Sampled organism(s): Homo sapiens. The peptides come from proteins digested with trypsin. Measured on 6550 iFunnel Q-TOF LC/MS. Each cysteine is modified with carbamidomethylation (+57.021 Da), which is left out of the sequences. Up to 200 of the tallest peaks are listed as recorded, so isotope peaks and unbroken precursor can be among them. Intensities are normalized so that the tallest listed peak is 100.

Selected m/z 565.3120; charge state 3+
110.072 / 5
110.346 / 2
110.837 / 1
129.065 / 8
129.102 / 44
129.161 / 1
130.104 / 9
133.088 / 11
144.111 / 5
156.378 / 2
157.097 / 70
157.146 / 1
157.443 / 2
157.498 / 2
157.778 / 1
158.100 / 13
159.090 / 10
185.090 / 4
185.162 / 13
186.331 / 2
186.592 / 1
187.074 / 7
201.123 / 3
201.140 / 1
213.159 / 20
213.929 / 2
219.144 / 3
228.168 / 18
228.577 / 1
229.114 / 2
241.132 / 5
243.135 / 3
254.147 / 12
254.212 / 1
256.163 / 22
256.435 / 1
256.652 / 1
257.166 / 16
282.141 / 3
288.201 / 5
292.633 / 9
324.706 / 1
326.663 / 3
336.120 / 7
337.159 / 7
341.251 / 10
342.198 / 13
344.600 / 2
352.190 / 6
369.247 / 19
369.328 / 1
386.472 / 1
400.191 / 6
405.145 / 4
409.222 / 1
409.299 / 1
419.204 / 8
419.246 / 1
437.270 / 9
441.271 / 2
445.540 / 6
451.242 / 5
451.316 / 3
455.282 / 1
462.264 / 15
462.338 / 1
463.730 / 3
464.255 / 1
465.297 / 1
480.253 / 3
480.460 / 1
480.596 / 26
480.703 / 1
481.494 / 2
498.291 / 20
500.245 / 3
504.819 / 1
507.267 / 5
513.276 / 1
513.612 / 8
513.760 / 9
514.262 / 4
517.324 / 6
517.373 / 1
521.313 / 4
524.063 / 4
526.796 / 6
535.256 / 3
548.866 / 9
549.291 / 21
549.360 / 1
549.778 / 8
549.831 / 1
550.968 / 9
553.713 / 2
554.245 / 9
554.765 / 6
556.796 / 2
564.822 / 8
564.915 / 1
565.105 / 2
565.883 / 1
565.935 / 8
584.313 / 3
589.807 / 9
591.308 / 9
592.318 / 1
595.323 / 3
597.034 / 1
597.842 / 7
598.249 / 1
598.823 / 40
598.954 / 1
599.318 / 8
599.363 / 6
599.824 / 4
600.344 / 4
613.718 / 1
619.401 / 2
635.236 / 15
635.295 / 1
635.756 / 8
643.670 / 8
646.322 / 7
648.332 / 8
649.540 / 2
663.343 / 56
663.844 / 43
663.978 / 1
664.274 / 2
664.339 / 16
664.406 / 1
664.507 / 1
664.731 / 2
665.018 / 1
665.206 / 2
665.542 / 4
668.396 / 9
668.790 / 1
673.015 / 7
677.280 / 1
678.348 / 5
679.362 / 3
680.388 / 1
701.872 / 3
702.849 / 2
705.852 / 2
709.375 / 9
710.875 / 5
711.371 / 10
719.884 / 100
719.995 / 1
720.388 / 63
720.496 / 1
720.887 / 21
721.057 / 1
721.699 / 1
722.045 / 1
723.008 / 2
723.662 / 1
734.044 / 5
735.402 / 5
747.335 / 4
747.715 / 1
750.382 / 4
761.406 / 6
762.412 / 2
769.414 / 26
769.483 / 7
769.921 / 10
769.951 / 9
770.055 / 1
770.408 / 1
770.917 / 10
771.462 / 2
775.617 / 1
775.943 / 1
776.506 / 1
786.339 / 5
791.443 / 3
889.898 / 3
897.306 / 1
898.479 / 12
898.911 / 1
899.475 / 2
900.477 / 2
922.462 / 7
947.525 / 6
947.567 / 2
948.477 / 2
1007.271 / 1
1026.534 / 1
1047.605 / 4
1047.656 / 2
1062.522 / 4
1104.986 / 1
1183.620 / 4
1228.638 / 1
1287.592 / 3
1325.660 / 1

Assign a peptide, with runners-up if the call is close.
[+43.0058]-LVLEVAQHLGESTVR
Match probability: 90%

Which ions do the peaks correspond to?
[(719.884, "y_13(2+)"), (157.097, "b_1"), (720.388, "y_13(2+) M+1"), (663.343, "y_12(2+)"), (129.102, "a_1"), (663.844, "y_12(2+) M+1"), (598.823, "y_11(2+)"), (769.414, "y_14(2+)"), (256.163, "b_2"), (549.291, "y_10(2+)"), (720.887, "y_13(2+) M+2"), (498.291, "b_4"), (213.159, "int. VL"), (369.247, "b_3"), (228.168, "a_2"), (462.264, "y_4"), (898.479, "y_8"), (711.371, "y_13-NH3(2+)"), (769.921, "y_14(2+) M+1"), (341.251, "a_3"), (668.396, "b_6"), (589.807, "y_11-H2O(2+)"), (591.308, "y_5"), (513.760, "y_9(2+)"), (130.104, "a_1 M+1"), (648.332, "y_6"), (337.159, "int. AQH"), (761.406, "y_7"), (710.875, "b_13(2+)"), (110.072, "imm H"), (514.262, "y_9(2+) M+1"), (201.123, "int. TV"), (243.135, "int. LE"), (701.872, "b_13-H2O(2+)"), (900.477, "y_8 M+2"), (899.475, "y_8 M+1"), (441.271, "int. VLEV"), (762.412, "y_7 M+1"), (1325.660, "y_12"), (1026.534, "y_9")]

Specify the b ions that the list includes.
b1, b2, b3, b4, b6 and b13.

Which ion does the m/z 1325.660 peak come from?
m/z 1325.660 is assigned as y_12, that is, the last 12 residues (EVAQHLGESTVR), charge 1+.